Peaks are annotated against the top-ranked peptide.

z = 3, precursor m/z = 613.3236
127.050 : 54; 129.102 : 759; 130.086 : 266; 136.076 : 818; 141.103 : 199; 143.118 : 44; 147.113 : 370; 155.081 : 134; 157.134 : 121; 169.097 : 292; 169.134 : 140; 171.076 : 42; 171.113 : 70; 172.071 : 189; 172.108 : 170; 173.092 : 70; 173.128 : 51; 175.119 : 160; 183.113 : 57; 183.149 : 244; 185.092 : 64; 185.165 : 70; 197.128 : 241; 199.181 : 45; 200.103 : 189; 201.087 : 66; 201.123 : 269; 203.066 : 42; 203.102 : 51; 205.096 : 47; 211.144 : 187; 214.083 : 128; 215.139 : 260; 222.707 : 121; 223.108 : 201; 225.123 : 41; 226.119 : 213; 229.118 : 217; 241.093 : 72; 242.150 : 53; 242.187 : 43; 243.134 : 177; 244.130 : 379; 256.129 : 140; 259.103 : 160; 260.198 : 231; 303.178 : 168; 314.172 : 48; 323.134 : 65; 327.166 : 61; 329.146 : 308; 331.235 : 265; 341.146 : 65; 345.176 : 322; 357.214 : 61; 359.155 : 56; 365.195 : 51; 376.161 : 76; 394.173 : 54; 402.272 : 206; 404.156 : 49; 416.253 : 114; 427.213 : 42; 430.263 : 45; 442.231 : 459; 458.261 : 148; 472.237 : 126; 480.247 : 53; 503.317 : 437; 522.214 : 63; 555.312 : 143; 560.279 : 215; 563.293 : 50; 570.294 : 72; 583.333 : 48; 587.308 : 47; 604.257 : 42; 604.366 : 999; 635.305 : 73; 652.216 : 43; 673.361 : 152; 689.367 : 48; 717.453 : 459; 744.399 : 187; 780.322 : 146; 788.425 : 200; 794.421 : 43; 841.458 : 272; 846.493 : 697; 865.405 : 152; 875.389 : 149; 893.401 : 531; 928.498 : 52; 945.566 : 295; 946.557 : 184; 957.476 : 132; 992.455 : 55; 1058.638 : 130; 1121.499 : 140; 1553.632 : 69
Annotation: y1 147.113 | y2 260.198 | y3 331.235 | y4 402.272 | y5 503.317 | y6 604.366 | y7 717.453 | y8 846.493 | y9 945.566 | y10 1058.638 | b3 172.071 | b4 259.103 | b7 652.216 | b8 780.322 | b9 893.401 | b10 992.455 | b11 1121.499 | y1-H2O 129.102 | y1-NH3 130.086 | y2-H2O 242.187 | b4-H2O 241.093 | b5-H2O 404.156 | b9-H2O 875.389 | a9 865.405 | int TAA-H2O 226.119 | int TAA 244.130 | int TTAA 345.176 | int DKI 357.214 | int DDK 359.155 | int DDKI 472.237 | immonium Y 136.076
ID: GGGSYDDKIVEITTAAIK (prob. 99%)
Elemental formula: C80H132N20O29
Monoisotopic mass: 1836.9469 Da
Precursor mass error: +1.1 ppm
Bond coverage: 13 of 17
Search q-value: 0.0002
Protein's organism: Verticillium dahliae
Observed mass: 1836.949 Da

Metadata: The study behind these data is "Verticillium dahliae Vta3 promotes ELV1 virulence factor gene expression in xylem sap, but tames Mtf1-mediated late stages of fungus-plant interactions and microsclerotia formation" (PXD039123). Material from Verticillium dahliae JR2 was analysed. Sample conditions: strain: JR2; material: mycelium; medium: potato dextrose medium; time: 5 days growth; extract: GFP-Trap pull-down eluate. Proteolysis: trypsin. The instrument was Q Exactive HF. Fragment peaks have been charge-reduced to 1+ wherever their charge could be determined.